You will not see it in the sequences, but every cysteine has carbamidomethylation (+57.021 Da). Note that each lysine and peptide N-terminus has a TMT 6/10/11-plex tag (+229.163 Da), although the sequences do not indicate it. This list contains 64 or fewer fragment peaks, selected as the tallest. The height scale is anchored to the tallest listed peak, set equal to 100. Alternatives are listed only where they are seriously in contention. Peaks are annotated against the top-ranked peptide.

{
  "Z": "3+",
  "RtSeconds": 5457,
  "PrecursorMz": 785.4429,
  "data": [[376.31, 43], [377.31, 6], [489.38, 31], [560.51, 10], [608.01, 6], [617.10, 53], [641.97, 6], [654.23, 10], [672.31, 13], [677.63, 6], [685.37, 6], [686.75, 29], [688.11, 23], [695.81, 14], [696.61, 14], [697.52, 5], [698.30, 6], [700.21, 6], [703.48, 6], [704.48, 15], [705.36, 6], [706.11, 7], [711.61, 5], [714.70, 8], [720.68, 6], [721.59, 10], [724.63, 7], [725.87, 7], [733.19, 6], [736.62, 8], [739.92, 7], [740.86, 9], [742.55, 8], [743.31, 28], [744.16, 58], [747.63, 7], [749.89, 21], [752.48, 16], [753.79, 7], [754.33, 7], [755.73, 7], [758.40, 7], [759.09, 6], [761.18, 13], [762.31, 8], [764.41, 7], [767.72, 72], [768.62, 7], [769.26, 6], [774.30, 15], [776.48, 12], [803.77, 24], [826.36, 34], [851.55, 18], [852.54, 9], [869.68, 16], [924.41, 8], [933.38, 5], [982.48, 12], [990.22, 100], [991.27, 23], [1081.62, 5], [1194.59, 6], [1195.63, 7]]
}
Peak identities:
- y1, 376.31
- y1 isotope, 377.31
- y2, 489.38
- b4, 672.31
- b11 2+, 695.81
- y4, 704.48
- y4 isotope, 705.36
- b5 or b12-H2O 2+, 743.31
- b12 2+, 752.48
- b13 2+, 826.36
- y5, 851.55
- y5 isotope, 852.54
- b14 2+, 869.68
- b16 2+, 990.22
Putative peptide: NSQLASSIMQTLFSQLK
Estimated confidence: fairly confident, 90%
Chemical formula: C98[13C]8H178N24[15N]2O31S
Mass error: -0.5 ppm
Matched intensity: 36%
Backbone bonds with an ion: 7 of 16
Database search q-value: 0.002
Protein: Fanconi anemia group I protein homolog (Fanci, Q8K368)
Location: 615-631
Stretches of unproven order: N1-L4, A5-T11

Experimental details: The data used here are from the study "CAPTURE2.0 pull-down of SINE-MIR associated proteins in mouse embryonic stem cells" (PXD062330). Taxon: Mus musculus. Sample details: strain: embryonic stem cells; material: cells; extract: CAPTURE2.0 biotin pull-down (biotinylated dCas9 with MIR-targeting sgRNAs). Digestion: trypsin. Spectra were recorded on Orbitrap Eclipse using CID fragmentation. Low-resolution MS/MS; allow 0.5 m/z on fragment masses.